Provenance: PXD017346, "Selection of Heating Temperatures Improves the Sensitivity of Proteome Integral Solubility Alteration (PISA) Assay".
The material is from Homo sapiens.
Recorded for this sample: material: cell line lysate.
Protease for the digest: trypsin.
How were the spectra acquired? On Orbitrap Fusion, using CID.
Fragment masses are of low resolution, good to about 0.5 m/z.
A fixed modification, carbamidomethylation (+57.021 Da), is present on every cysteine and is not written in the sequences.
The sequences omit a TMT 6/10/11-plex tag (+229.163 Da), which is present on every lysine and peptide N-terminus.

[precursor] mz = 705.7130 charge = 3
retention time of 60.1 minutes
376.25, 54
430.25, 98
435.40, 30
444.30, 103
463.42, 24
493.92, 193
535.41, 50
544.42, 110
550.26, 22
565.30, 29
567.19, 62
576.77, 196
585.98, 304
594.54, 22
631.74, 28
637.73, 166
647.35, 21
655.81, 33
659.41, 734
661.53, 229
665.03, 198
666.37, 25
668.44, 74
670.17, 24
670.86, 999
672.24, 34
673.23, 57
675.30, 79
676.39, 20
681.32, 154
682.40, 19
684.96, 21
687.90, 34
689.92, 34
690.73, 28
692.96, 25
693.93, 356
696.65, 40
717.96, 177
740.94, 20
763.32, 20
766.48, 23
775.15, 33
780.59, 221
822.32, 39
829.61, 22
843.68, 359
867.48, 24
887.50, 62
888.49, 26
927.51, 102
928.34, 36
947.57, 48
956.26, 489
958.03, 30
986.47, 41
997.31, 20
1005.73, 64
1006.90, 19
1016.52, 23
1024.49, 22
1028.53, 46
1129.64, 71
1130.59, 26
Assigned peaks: 430.25 -> y4 | 681.32 -> y6 | 780.59 -> y7 | 927.51 -> y8 | 1028.53 -> y9 | 1129.64 -> y10 | 565.30 -> y10++ | 887.50 -> b5 | 444.30 -> b5++ | 493.92 -> b6++ | 544.42 -> b7++ | 668.44 -> b9++ | 717.96 -> b10++ | 843.68 -> b12++ | 956.26 -> b14++ | 1005.73 -> b15++ | 550.26 -> y5-NH3 | 585.98 -> b8-H2O++ | 659.41 -> b9-H2O++ | 682.40 -> y6 13C | 888.49 -> b5 13C | 928.34 -> y8 13C | 1130.59 -> y10 13C
Sequence: IPNFWVTTFVNHPQVS [0.99]
Modified residues: only the fixed ones
Elemental formula: C98[13C]4H148N23[15N]O25
Calculated mass: 2114.1152 Da
Mass error: +0.9 ppm
Matched intensity: 52%
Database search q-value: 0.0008
Taxon: Homo sapiens
Observed mass: 2114.117 Da
Peptide ends: one end was not made by the enzyme
Residues whose order the peaks leave open: I1-W5, N11-H12, P13-Q14